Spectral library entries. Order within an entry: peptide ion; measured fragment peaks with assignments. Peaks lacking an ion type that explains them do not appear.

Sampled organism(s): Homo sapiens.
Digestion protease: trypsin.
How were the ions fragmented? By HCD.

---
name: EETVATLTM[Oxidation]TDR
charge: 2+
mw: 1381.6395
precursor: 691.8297
msms:
  173.130: 318  # int. TV-CO
  175.120: 593  # y1
  201.125: 139  # int. TV
  231.099: 223  # a2
  241.083: 413  # b2-H2O
  259.094: 262  # b2
  342.131: 875  # b3-H2O
  360.142: 177  # b3
  391.196: 161  # y3
  441.200: 384  # b4-H2O
  474.232: 160  # y4-CH4SO
  538.232: 180  # y4
  575.281: 646  # y5-CH4SO
  639.280: 693  # y5
  688.367: 537  # y6-CH4SO
  752.365: 446  # y6
  789.413: 899  # y7-CH4SO
  853.413: 688  # y7
  860.452: 999  # y8-CH4SO
  906.444: 181  # y8-H2O
  924.450: 928  # y8
  959.525: 208  # y9-CH4SO
  1060.572: 168  # y10-CH4SO
Estimated confidence: 99%

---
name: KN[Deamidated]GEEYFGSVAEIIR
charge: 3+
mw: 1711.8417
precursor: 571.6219
msms:
  102.055: 206  # imm. E
  120.081: 999  # imm. F
  136.076: 553  # imm. Y
  159.112: 103  # int. SV-CO
  175.119: 261  # y1
  177.102: 64  # int. FG-CO
  187.107: 46  # int. SV
  205.097: 35  # int. FG
  271.178: 38  # y2-NH3
  401.285: 115  # y3
  530.327: 165  # y4
  559.237: 54  # b5
  601.367: 405  # y5
  700.425: 49  # y6
  722.297: 144  # b6
  787.460: 40  # y7
  844.480: 172  # y8
  996.407: 48  # b9-NH3
Estimated confidence: 99%

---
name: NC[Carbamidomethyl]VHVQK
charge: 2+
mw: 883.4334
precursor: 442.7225
msms:
  110.071: 519  # imm. H
  129.102: 999  # y1-H2O
  130.086: 558  # y1-NH3
  133.043: 130  # imm. C(cam)
  147.112: 613  # y1
  209.139: 224  # int. VH-CO
  228.133: 217  # int. VQ
  237.134: 777  # int. VH
  247.085: 182  # a2
  257.159: 248  # y2-H2O
  258.053: 145  # b2-NH3
  258.144: 502  # y2-NH3
  275.080: 618  # b2
  275.171: 313  # y2
  336.202: 443  # int. VHV
  365.193: 190  # int. HVQ
  374.148: 239  # b3
  374.238: 578  # y3
  385.701: 203  # y6 2+
  397.164: 341  # int. C[Carbamidomethyl]VH
  434.208: 148  # precursor-NH3 2+
  494.180: 196  # b4-NH3
  496.233: 194  # int. C[Carbamidomethyl]VHV
  511.207: 444  # b4
  511.297: 936  # y4
  610.277: 274  # b5
  610.365: 734  # y5
  770.396: 324  # y6
Estimated confidence: 99%

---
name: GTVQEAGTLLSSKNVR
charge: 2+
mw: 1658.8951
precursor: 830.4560
msms:
  175.119: 172  # y1
  228.134: 105  # int. VQ
  240.134: 163  # b3-H2O
  258.109: 83  # int. QE
  388.231: 155  # y3
  497.237: 86  # b5-H2O
  515.248: 179  # b5
  568.275: 130  # b6-H2O
  573.336: 113  # y11 2+
  586.283: 167  # b6
  603.358: 182  # y5
  637.856: 111  # y12 2+
  690.391: 582  # y6
  692.881: 80  # y13-H2O 2+
  693.374: 120  # y13-NH3 2+
  701.889: 443  # y13 2+
  726.339: 95  # b8-H2O
  751.418: 327  # y14 2+
  803.475: 548  # y7
  821.450: 999  # precursor-H2O 2+
  839.426: 174  # b9-H2O
  857.438: 103  # b9
  916.561: 324  # y8
  952.511: 98  # b10-H2O
  970.524: 97  # b10
  1017.610: 208  # y9
  1057.557: 256  # b11
  1074.627: 892  # y10
  1145.667: 525  # y11
  1274.714: 343  # y12
  1402.776: 79  # y13
  1485.788: 80  # b15
Estimated confidence: 99%